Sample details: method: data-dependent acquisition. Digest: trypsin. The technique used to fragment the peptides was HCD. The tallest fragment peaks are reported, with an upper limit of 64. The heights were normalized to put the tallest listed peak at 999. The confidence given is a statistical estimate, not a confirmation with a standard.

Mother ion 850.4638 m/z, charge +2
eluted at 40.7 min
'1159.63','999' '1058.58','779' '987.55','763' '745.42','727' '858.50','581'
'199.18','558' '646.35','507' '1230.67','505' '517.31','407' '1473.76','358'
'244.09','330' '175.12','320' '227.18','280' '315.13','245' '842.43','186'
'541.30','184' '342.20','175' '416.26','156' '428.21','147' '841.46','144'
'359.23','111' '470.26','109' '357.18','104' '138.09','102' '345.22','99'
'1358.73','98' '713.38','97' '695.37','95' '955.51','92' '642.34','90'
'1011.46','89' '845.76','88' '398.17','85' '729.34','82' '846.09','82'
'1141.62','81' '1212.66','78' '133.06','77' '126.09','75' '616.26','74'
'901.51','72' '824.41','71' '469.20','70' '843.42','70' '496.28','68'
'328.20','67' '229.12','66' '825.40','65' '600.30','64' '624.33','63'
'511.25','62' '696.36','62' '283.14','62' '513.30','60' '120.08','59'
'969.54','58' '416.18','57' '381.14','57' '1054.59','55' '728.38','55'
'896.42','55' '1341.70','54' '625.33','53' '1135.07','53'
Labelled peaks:
y10+ 1159.63
y9+ 1058.58
y8+ 987.55
y6+ 745.42
y7+ 858.50
a2+ 199.18
y5+ 646.35
y11+ 1230.67
y4+ 517.31
y13+ 1473.76
int DQ 244.09
y1+ 175.12
b2+ 227.18
int DQA 315.13
b5+ 541.30
b3+ 342.20
y3+ 416.26
int IDQA 428.21
precursor-H2O++ 841.46
b4+ 470.26
int IDQ 357.18
y2+ 345.22
y12+ 1358.73
b7+ 713.38
b7-H2O+ 695.37
b9+ 955.51
b6+ 642.34
y10-H2O+ 1141.62
y11-H2O+ 1212.66
imm(K(ac)-NH3) 126.09
b8-H2O+ 824.41
y2-NH3+ 328.20
int ID 229.12
b8-NH3+ 825.40
b6-H2O+ 624.33
a5+ 513.30
y8-H2O+ 969.54
int DQAT 416.18
y13-H2O++ 728.38
y12-NH3+ 1341.70
Rank 1: LIDQATAEIVETAK[+42.0106]R (90%)
Theoretical neutral mass: 1698.9152 Da
Bonds covered: 13 of 14
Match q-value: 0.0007
Observed mass: 1698.913 Da
Stretches of unproven order: none